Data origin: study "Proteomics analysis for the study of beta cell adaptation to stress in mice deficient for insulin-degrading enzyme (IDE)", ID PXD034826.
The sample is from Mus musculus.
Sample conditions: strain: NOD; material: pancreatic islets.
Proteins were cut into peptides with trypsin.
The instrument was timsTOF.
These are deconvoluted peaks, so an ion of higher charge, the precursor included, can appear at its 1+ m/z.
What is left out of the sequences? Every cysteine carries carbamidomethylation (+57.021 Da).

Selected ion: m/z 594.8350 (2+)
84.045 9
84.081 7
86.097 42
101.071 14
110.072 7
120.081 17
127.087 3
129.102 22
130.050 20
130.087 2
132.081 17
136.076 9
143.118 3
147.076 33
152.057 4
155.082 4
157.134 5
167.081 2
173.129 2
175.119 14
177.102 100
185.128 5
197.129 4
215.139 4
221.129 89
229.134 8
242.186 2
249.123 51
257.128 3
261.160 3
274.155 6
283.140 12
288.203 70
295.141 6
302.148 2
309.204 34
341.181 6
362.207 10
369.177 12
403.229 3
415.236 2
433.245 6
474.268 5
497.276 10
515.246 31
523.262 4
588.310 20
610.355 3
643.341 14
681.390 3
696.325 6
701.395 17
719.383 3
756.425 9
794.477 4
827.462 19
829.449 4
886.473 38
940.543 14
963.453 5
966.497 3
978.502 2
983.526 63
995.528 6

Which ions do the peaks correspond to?
147.076 (y1), 515.246 (y5), 643.341 (y6), 756.425 (y7), 827.462 (y8), 940.543 (y9), 249.123 (b2), 362.207 (b3), 433.245 (b4), 130.050 (y1-NH3), 415.236 (b4-H2O), 221.129 (a2), 341.181 (KPD internal), 369.177 (PDGV internal), 84.045 (imm Q-NH3), 84.081 (imm K-NH3), 86.097 (imm L/I), 101.071 (imm Q), 120.081 (imm F)

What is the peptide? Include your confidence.
TFIAIKPDGVQ (secure)

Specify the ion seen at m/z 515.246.
The m/z 515.246 peak is y5, meaning the last 5 residues (PDGVQ), charge 1+.